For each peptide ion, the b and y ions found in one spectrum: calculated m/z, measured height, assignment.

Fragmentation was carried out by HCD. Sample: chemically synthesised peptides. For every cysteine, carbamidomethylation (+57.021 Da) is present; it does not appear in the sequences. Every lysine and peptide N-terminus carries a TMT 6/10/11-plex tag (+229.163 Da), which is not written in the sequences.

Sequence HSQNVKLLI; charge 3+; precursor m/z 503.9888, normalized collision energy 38
1) 132.102 | 6 "y1"
2) 184.118 | 6 "b1 2+"
3) 227.634 | 4 "b2 2+"
4) 245.186 | 9 "y2"
5) 291.664 | 34 "b3 2+"
6) 348.685 | 100 "b4 2+"
7) 367.229 | 28 "b1"
8) 398.219 | 23 "b5 2+"
9) 454.261 | 17 "b2"
10) 572.369 | 6 "y8 2+"
11) 576.848 | 68 "b6 2+"
12) 582.320 | 15 "b3"
13) 633.390 | 21 "b7 2+"
14) 696.363 | 25 "b4"
15) 715.528 | 17 "y4"
16) 795.431 | 4 "b5"
17) 814.596 | 2 "y5"
18) 928.639 | 4 "y6"

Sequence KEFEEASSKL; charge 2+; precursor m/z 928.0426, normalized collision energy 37
1) 489.360 | 50 "y2"
2) 561.316 | 10 "b5 2+"
3) 576.392 | 45 "y3"
4) 587.428 | 100 "b1"
5) 640.350 | 6 "b7 2+"
6) 663.424 | 55 "y4"
7) 683.866 | 5 "b8 2+"
8) 716.471 | 80 "b2"
9) 734.461 | 63 "y5"
10) 862.495 | 81 "b9 2+"
11) 863.504 | 67 "y6"
12) 992.582 | 76 "b4"
13) 1121.624 | 57 "b5"
14) 1139.615 | 40 "y8"
15) 1192.661 | 37 "b6"
16) 1268.657 | 39 "y9"
17) 1279.693 | 24 "b7"
18) 1366.725 | 16 "b8"

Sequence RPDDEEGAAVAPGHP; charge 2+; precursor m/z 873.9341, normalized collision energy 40
1) 116.071 | 7 "y1"
2) 253.130 | 22 "y2"
3) 310.151 | 28 "y3"
4) 386.271 | 33 "b1"
5) 407.204 | 30 "y4"
6) 514.746 | 9 "b7 2+"
7) 550.265 | 46 "b8 2+"
8) 585.783 | 100 "b9 2+"
9) 598.351 | 33 "b3"
10) 635.317 | 26 "b10 2+"
11) 670.836 | 23 "b11 2+"
12) 713.378 | 42 "b4"
13) 842.421 | 6 "b5"
14) 971.463 | 15 "b6"
15) 1099.522 | 11 "b8"
16) 1170.559 | 43 "b9"
17) 1269.627 | 34 "b10"
18) 1340.664 | 42 "b11"
19) 1494.739 | 20 "b13"